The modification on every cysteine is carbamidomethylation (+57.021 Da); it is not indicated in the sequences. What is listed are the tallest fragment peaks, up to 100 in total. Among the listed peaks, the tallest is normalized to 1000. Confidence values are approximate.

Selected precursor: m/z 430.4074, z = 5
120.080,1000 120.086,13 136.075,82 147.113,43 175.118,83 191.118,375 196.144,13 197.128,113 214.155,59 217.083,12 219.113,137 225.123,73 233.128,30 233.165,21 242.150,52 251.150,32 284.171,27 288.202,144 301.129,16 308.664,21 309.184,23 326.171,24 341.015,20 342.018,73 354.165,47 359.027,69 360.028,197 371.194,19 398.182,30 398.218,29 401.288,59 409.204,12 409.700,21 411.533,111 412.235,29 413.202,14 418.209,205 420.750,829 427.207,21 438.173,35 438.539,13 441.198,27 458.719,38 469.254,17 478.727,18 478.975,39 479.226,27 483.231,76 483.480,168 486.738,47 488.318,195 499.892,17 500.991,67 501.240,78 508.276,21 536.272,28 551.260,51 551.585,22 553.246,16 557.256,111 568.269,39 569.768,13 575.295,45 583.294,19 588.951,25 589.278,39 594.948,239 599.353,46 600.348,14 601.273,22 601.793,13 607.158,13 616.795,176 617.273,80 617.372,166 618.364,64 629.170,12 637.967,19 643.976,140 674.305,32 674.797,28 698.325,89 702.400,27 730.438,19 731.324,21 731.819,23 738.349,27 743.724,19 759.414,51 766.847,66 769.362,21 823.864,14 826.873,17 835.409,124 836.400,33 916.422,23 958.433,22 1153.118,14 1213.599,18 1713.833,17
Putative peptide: FAFLHANDPYHPYYQHK - 0.99
Modifications: none
Intensity explained: 47%
Bond coverage: 15 of 16
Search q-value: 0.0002
From protein: Pre-mRNA-splicing factor sap114 (sap114, O13900)
Protein's organism: Schizosaccharomyces pombe
Fragment assignments:
- 120.080: Imm-F
- 191.118: a2
- 594.948: y14+++
- 418.209: y6++
- 616.795: y9++
- 643.976: y15+++
- 219.113: b2
- 835.409: y6
- 557.256: y13+++
- 411.533: y9+++
- 136.075: Imm-Y
- 766.847: y12++
- 486.738: y7++
- 575.295: y4
- 147.113: y1
- 568.269: y8++
- 458.719: b8++
- 438.173: HAND internal
- 674.305: y10++
- 251.150: LH internal
- 398.182: PYH internal
- 398.218: FLH internal
- 412.235: y3
- 284.171: y2
- 738.349: y5
- 916.422: b8
- 731.819: y11++ M+1
- 731.324: y11++
- 409.700: y6-NH3++
- 308.664: b5++
- 826.873: y13-NH3++
- 469.254: AFLH internal
- 301.129: YH internal
- 438.539: b11+++

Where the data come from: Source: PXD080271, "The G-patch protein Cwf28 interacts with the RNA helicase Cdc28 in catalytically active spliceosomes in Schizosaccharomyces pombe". Origin (species): Schizosaccharomyces pombe. The study asks which proteins associate with the essential fission yeast G-patch protein Cwf28, to place it within the spliceosome. Native Cwf28-containing complexes were isolated by tandem affinity purification from a TAP-tagged strain and identified by LC-MS/MS. Two biological replicates were each measured in technical duplicate, with no control pulldown. Experimental condition: strain: h- cwf28-TAP::KanMX4; genotype: Cwf28 C-terminally TAP-tagged; material: tandem affinity purification eluate from cells; treatment: bait: Cwf28-TAP; medium: YE + 5S, 32 °C; extract: tandem affinity purification, tryptic digest. The proteins underwent trypsin digestion. Recorded with HCD fragmentation (instrument: LTQ Orbitrap Elite).